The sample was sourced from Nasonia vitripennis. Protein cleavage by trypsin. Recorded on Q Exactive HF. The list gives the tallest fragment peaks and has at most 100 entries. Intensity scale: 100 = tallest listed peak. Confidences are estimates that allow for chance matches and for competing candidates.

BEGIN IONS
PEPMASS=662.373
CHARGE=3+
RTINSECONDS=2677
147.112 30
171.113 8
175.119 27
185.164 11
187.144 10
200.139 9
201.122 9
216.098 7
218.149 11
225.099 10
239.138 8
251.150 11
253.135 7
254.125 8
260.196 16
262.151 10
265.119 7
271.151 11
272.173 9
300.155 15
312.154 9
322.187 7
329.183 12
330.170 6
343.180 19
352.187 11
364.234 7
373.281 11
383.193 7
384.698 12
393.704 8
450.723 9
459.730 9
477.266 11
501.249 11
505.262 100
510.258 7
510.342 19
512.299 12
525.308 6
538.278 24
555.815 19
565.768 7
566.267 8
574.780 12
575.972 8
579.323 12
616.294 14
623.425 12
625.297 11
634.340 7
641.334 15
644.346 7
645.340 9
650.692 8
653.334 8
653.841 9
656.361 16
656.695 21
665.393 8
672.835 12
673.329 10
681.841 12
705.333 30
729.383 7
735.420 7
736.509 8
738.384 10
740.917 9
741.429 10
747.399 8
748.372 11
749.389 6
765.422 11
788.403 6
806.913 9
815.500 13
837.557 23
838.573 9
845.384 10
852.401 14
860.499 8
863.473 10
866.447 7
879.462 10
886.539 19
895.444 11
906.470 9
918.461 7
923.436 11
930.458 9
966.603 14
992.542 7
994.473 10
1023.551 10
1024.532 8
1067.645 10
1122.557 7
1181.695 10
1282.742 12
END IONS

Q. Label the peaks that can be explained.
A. 147.112 is y1 | 260.196 is y2 | 373.281 is y3 | 187.144 is y3^2+ | 510.342 is y4 | 623.425 is y5 | 736.509 is y6 | 837.557 is y7 | 966.603 is y8 | 1067.645 is y9 | 1181.695 is y10 | 1282.742 is y11 | 740.917 is y13^2+ | 271.151 is b2 | 505.262 is b4 | 253.135 is b4^2+ | 352.187 is b6^2+ | 918.461 is b8 | 459.730 is b8^2+ | 510.258 is b9^2+ | 574.780 is b10^2+ | 625.297 is b11^2+ | 681.841 is b12^2+ | 738.384 is b13^2+ | 806.913 is b14^2+ | 254.125 is b2-NH3 | 343.180 is b6-H2O^2+ | 393.704 is b7-H2O^2+ | 450.723 is b8-H2O^2+ | 501.249 is b9-H2O^2+ | 565.768 is b10-H2O^2+ | 566.267 is b10-NH3^2+ | 616.294 is b11-H2O^2+ | 672.835 is b12-H2O^2+ | 673.329 is b12-NH3^2+ | 729.383 is b13-H2O^2+ | 477.266 is a4 | 656.361 is parent-H2O^3+ | 656.695 is parent-NH3^3+ | 216.098 is int(TN) | 251.150 is int(IH) | 300.155 is int(PTT) | 364.234 is int(LIH)

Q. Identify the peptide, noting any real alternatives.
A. NRPHPTTNTETLIHLLK - 90%

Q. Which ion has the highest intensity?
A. The peak at m/z 505.262 belongs to b4, i.e. the first 4 residues (NRPH), charge 1+.

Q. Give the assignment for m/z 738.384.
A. The peak at m/z 738.384 belongs to b13^2+, i.e. the first 13 residues (NRPHPTTNTETLI), charge 2+.

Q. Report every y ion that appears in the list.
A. y1, y2, y3, y4, y5, y6, y7, y8, y9, y10, y11 and y13.

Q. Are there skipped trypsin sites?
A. It has none.